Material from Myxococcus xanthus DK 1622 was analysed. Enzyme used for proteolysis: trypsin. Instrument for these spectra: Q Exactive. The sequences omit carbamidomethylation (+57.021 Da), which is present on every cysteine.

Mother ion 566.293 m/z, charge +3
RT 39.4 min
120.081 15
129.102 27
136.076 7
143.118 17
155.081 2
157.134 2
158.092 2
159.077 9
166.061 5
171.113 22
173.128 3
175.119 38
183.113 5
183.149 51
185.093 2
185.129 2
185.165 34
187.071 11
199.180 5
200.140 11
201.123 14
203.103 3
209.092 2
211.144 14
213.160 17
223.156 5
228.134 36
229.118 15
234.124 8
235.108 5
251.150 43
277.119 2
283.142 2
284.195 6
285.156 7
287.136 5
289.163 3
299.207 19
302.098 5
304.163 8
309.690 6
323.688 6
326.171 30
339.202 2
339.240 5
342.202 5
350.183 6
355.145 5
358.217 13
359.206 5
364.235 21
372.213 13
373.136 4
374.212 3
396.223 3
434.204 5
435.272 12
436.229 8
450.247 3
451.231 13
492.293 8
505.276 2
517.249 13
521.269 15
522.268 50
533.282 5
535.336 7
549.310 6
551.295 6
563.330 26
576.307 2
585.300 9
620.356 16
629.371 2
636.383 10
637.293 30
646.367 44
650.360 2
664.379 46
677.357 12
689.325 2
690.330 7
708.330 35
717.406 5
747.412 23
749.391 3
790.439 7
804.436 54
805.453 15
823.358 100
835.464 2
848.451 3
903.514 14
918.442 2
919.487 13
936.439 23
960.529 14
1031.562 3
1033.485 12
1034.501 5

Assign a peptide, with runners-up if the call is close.
LHLAGATPIDADAFER
Confidence: 0.99

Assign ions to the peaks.
120.081 -> Imm-F, 157.134 -> internal LA-CO, 158.092 -> y_1-NH3, 159.077 -> internal DA-CO, 175.119 -> y_1, 183.149 -> internal PI-CO, 185.129 -> internal LA, 187.071 -> internal DA, 201.123 -> internal ID-CO, 211.144 -> internal PI, 223.156 -> a_2, 229.118 -> internal ID, 251.150 -> b_2, 277.119 -> internal FE, 287.136 -> y_2-NH3, 302.098 -> internal DAD, 304.163 -> y_2, 323.688 -> b_7-H2O 2+, 326.171 -> internal PID, 364.235 -> b_3, 372.213 -> b_8-H2O 2+, 373.136 -> internal DADA, 434.204 -> y_3-NH3, 435.272 -> b_4, 451.231 -> y_3, 492.293 -> b_5, 517.249 -> y_9 2+, 522.268 -> y_4, 535.336 -> a_6, 563.330 -> b_6, 636.383 -> a_7, 637.293 -> y_5, 646.367 -> b_7-H2O, 664.379 -> b_7, 708.330 -> y_6, 823.358 -> y_7, 936.439 -> y_8
Likely also present: VAGVGPTLFGGR/2 at m/z 565.82, with 171.113 -> b_2, 228.134 -> b_3, 289.163 -> y_3, 436.229 -> y_4, 549.310 -> y_5, 650.360 -> y_6, 747.412 -> y_7, 804.436 -> y_8, 960.529 -> y_10, 1031.562 -> y_11